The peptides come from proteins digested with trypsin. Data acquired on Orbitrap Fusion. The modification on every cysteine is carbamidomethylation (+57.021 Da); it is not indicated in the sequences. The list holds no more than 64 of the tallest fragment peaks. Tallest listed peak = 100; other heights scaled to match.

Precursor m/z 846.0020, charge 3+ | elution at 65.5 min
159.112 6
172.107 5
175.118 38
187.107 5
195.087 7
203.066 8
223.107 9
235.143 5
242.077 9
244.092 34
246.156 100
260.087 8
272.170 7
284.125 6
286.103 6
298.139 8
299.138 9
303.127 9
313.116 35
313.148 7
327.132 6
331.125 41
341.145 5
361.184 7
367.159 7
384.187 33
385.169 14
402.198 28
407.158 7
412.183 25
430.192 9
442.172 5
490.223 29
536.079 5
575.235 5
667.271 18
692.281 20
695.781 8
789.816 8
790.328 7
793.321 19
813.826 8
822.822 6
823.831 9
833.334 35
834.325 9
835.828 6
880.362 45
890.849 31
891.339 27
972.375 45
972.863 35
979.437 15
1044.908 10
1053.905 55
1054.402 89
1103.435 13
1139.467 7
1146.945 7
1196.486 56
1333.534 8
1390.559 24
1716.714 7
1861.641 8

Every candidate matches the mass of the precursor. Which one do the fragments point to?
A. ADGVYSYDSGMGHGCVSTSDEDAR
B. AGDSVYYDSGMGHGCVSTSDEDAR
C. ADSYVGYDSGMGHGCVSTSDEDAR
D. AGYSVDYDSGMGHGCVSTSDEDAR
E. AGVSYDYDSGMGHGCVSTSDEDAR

B, which is AGDSVYYDSGMGHGCVSTSDEDAR. Count the b and y ions that match: 21 for A, 25 for B, 19 for C, 19 for D and 19 for E.

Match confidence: very high
Assigned peaks:
- y2, 246.156
- y19++ M+1, 1054.402
- y11, 1196.486
- y19++, 1053.905
- y18++, 972.375
- y8, 880.362
- b4, 331.125
- y1, 175.118
- y16++, 833.334
- b4-H2O, 313.116
- b3, 244.092
- y17++, 890.849
- y4, 490.223
- a5, 402.198
- b5-H2O, 412.183
- y13, 1390.559
- y6, 692.281
- y7, 793.321
- y12++, 667.271
- y9, 979.437
- y20++, 1103.435
- y19-H2O++, 1044.908
- int. GDS-H2O, 242.077
- b5, 430.192
- int. YY-CO, 299.138
- y5++, 303.127
- int. GDS, 260.087
- y15++, 789.816
- y13++, 695.781
- y12, 1333.534
- int. DS, 203.066
- y10, 1139.467
- int. GH, 195.087
- y3, 361.184
- y21++, 1146.945
- int. SV-CO, 159.112
- int. YY, 327.132
- int. SV, 187.107
- b6-H2O, 575.235